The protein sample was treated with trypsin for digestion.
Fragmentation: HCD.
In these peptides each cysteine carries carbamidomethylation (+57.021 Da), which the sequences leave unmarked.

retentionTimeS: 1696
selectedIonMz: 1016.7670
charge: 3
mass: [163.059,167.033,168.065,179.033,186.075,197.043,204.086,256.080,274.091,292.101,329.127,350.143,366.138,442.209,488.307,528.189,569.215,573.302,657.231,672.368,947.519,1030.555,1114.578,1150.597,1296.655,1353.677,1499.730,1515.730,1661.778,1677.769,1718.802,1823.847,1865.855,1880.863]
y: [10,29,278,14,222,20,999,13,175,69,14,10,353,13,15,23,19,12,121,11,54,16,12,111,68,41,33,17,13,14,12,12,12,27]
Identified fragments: 168.065 oxonium HexNAc-2H2O, 186.075 oxonium HexNAc-H2O, 204.086 oxonium HexNAc, 274.091 oxonium NeuAc-H2O, 292.101 oxonium NeuAc, 329.127 b3-H2O, 366.138 oxonium HexHexNAc, 442.209 b4-H2O, 488.307 y4, 528.189 oxonium Hex2HexNAc, 573.302 b5, 657.231 oxonium HexHexNAcNeuAc, 672.368 b6, 947.519 Y0, 1150.597 Y1, 1296.655 Y1+Fuc, 1353.677 Y2, 1499.730 Y2+Fuc, 1515.730 Y3, 1677.769 Y4
Suggested sequence: N[Glycan:HexNAc5Hex4Fuc1NeuAc1]MTLLVEK (probable)
Modifications: an N-glycan of composition HexNAc5Hex4Fuc1NeuAc1 on N1; Monoisotopic mass: 3047.2772 Da; Mass error: +0.6 ppm; Matched intensity: 92%; Bond coverage: 3 of 7; Order taken from the database: N1-L4, E7-K8